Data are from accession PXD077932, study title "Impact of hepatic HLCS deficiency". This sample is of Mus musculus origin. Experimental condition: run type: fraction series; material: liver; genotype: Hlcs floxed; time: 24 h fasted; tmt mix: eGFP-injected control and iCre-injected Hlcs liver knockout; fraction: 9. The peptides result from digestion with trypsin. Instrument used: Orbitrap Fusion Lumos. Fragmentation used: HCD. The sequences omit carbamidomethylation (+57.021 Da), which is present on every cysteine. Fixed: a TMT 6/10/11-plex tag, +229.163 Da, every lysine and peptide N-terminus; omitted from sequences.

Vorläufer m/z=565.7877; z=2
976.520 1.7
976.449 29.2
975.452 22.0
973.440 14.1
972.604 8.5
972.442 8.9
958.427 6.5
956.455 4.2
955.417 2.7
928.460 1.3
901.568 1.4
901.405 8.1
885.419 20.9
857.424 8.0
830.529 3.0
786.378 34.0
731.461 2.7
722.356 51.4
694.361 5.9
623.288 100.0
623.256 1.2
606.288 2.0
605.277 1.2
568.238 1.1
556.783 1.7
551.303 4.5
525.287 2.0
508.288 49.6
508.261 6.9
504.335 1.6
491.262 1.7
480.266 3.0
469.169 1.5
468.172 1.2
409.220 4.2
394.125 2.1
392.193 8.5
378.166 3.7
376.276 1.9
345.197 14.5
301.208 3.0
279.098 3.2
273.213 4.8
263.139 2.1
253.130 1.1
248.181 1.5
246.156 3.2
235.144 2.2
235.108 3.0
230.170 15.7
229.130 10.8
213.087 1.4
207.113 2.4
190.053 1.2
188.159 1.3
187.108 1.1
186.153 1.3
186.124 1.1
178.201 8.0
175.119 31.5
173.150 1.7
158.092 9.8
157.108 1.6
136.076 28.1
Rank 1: DYDVYAR
Confidence in the match: confident, 99%
Mods: only the fixed ones
Elemental formula: C48[13C]4H76N11[15N]O16
Calculated mass: 1129.5607 Da
Error: +0.1 ppm
Intensity explained: 74%
Observed mass: 1129.561 Da
Order not fixed by the main ion series: none
Explained peaks: 136.076 (immonium Y), 157.108 (y1-H2O), 158.092 (y1-NH3), 175.119 (y1), 207.113 (int(YA-CO)), 229.130 (y2-NH3), 230.170 (tag ion), 235.108 (int(YA)), 235.144 (int(VY-CO)), 246.156 (y2), 263.139 (int(VY)), 279.098 (int(YD)), 345.197 (b1), 378.166 (int(YDV)), 392.193 (y3-NH3), 409.220 (y3), 480.266 (a2), 491.262 (y4-NH3), 508.261 (b2), 508.288 (y4), 556.783 (precursor-H2O++), 605.277 (b3-H2O), 606.288 (y5-NH3), 623.288 (b3), 694.361 (a4), 722.356 (b4), 786.378 (y6), 857.424 (a5), 885.419 (b5), 928.460 (a6), 956.455 (b6)